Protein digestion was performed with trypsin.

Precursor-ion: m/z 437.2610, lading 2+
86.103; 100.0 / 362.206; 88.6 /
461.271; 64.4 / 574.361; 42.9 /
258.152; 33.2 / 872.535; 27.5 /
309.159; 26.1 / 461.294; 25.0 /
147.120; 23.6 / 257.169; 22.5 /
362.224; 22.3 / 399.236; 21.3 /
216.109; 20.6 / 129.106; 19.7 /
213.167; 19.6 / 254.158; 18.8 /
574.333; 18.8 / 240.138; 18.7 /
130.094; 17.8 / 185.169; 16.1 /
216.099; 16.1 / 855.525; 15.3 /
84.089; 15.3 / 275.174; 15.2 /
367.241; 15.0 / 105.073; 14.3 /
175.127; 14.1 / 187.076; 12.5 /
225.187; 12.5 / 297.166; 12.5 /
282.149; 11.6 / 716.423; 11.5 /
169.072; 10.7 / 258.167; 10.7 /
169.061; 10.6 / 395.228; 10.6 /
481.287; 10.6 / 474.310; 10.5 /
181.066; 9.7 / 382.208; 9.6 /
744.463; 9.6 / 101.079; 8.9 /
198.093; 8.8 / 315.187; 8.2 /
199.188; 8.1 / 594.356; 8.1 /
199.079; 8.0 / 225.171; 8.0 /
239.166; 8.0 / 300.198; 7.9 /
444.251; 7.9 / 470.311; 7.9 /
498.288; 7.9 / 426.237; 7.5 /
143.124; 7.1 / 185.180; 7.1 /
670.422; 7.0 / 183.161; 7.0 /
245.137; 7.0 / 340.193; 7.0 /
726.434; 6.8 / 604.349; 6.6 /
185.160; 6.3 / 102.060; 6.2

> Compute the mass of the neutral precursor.
872.507 Da, the result of (m/z minus 1.00728) times 2.

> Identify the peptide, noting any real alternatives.
EGILVSQK
Match confidence: 0.99

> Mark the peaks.
y2 275.17
y3 362.21
y4 461.27
y5 574.36
y7 744.46
b2 187.08
y2-NH3 258.15
y4-NH3 444.25
y6-NH3 670.42
b2-H2O 169.06
b3-H2O 282.15
b4-H2O 395.23

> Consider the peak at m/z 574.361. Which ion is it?
It is y5 at m/z 574.361: the last 5 residues (LVSQK), charge 1+.

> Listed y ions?
y2, y3, y4, y5 and y7.

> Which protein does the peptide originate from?
S41 family peptidase (EC547_06235, A0AB37UZ79, Helicobacter pylori), residues 265 to 272; it is shared, with other genes numbering 4.

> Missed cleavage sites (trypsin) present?
No missed cleavages.